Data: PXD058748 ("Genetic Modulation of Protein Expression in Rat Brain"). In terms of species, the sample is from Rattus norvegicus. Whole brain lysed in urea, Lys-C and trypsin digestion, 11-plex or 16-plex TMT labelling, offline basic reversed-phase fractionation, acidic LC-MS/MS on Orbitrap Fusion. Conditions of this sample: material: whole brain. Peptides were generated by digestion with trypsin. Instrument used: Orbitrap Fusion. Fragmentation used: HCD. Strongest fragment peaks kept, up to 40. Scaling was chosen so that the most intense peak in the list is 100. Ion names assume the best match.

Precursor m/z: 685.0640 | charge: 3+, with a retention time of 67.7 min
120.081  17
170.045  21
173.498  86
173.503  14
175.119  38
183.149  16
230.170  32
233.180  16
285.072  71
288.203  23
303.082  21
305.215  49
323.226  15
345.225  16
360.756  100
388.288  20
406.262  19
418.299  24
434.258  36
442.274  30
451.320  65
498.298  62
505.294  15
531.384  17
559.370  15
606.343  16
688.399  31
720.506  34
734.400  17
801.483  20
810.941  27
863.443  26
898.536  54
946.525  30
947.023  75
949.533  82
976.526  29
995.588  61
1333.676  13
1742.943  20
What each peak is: 451.320 -> y1 | 720.506 -> y3 | 360.756 -> y3++ | 434.258 -> b1 | 505.294 -> b2 | 606.343 -> b3 | 734.400 -> b4 | 863.443 -> b5 | 976.526 -> b6 | 1333.676 -> b9 | 406.262 -> a1 | 305.215 -> whole tag
First choice: [+304.2071]-EATQELIEDLRK[+304.2071]
Posterior probability: 0.99
Runners-up: none found
Theoretical neutral mass: 2052.1712 Da; Precursor error: -0.5 ppm; Matched intensity: 31%; Backbone bonds with an ion: 8 of 11; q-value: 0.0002; Measured neutral mass: 2052.170 Da; Order taken from the database: I7-D9, L10-R11